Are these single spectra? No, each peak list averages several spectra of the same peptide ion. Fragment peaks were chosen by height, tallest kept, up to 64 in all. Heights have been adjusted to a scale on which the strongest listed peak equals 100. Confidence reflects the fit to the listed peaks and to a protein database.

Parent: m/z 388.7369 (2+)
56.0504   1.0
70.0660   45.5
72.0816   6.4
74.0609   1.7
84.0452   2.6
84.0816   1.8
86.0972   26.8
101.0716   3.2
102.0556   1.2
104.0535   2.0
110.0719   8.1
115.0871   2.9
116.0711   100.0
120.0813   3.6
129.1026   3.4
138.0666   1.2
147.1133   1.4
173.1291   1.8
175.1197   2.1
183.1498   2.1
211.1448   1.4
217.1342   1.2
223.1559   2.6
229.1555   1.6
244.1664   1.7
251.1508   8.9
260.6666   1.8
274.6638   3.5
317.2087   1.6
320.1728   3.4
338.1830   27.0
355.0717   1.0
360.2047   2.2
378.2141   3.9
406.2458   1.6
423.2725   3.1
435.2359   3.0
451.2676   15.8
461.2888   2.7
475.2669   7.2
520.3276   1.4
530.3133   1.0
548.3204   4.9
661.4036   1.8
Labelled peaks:
m/z 70.0660: immonium P
m/z 72.0816: immonium V
m/z 74.0609: immonium T
m/z 86.0972: immonium L/I
m/z 110.0719: immonium H
m/z 116.0711: y1
m/z 211.1448: y2-H2O
m/z 229.1555: y2
m/z 274.6638: b5²⁺
m/z 435.2359: b4
m/z 520.3276: a5
m/z 530.3133: b5-H2O
m/z 548.3204: b5
m/z 661.4036: b6
Ranked matches: {"HPVTLLP": "very likely"}
Chemical formula: C37H61N9O9
Theoretical neutral mass: 775.4592 Da
Residues the ladder does not order: H1-T4

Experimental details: Sample organism: Escherichia coli. Fragmented using HCD.